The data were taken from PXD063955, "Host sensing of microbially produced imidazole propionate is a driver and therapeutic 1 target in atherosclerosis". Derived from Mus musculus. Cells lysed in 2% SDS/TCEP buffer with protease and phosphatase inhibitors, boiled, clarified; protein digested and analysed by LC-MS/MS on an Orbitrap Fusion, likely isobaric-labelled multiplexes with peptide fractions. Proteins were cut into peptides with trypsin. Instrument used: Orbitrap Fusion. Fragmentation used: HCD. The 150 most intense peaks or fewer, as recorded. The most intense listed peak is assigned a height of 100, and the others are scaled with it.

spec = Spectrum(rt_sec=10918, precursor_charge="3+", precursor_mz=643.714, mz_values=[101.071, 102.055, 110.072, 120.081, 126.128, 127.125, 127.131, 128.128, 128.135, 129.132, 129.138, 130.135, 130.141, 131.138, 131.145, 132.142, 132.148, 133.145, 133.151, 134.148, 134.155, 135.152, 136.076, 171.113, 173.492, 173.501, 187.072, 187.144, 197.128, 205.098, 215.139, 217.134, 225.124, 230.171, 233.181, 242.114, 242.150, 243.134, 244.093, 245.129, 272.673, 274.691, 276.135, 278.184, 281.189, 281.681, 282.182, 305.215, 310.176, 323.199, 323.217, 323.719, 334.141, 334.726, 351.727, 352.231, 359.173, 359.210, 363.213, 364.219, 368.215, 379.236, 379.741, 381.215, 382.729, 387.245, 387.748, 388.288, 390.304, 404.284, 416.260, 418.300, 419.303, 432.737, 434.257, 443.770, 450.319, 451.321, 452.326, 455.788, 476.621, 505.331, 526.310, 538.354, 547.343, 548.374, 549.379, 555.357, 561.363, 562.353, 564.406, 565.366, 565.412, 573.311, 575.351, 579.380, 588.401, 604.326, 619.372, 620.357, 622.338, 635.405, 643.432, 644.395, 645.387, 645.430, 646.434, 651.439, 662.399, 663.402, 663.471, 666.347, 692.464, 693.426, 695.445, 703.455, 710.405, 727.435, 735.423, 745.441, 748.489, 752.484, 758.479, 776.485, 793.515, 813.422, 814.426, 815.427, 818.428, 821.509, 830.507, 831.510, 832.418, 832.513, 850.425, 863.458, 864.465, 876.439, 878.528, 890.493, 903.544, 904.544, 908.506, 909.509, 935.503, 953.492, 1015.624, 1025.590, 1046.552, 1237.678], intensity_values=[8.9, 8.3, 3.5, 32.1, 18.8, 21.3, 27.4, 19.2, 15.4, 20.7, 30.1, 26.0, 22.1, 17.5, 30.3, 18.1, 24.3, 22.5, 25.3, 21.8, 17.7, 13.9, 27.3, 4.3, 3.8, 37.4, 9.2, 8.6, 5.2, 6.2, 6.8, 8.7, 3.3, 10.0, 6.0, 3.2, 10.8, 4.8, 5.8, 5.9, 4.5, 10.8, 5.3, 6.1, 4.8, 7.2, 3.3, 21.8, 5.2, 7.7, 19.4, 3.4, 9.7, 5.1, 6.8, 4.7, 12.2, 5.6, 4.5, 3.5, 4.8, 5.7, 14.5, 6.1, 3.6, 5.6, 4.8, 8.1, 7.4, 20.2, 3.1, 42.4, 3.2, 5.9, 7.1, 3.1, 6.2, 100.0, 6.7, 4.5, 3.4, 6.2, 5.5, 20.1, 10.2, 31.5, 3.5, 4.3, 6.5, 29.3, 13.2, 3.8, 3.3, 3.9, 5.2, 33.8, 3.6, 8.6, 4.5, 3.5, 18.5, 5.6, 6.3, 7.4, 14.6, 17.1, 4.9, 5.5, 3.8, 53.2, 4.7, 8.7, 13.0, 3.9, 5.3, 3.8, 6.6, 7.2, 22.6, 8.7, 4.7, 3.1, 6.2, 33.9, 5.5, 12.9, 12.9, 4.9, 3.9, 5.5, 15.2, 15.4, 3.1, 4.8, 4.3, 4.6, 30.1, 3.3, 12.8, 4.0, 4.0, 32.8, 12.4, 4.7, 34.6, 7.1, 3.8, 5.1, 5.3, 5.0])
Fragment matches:
451.321	y1 +K(+304.21)
579.380	y2 +Q
692.464	y3 +L
821.509	y4 +E
878.528	y5 +G
1025.590	y6 +F
404.284	b1 +(+304.21)-V
505.331	b2 +T
562.353	b3 +G
663.402	b4 +T
776.485	b5 +L
904.544	b6 +Q
1237.678	b9 +FGE
281.681	y2-17(2+)
645.387	b4-18
758.479	b5-18
635.405	a4
748.489	a5
334.141	int. FGE
101.071	imm. Q
102.055	imm. E
120.081	imm. F
305.215	tag ion
126.128	tag reporter
127.125	tag reporter
127.131	tag reporter
128.128	tag reporter
128.135	tag reporter
129.132	tag reporter
129.138	tag reporter
130.135	tag reporter
130.141	tag reporter
131.138	tag reporter
131.145	tag reporter
132.142	tag reporter
132.148	tag reporter
133.145	tag reporter
133.151	tag reporter
134.148	tag reporter
134.155	tag reporter
135.152	tag reporter
282.182	y2-17(2+) isotope
452.326	y1 isotope
Rank 1: (+304.21)-VTGTLQFGELQK(+304.21), 99%
Monoisotopic mass: 1928.1228 Da
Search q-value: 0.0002
Order taken from the database: none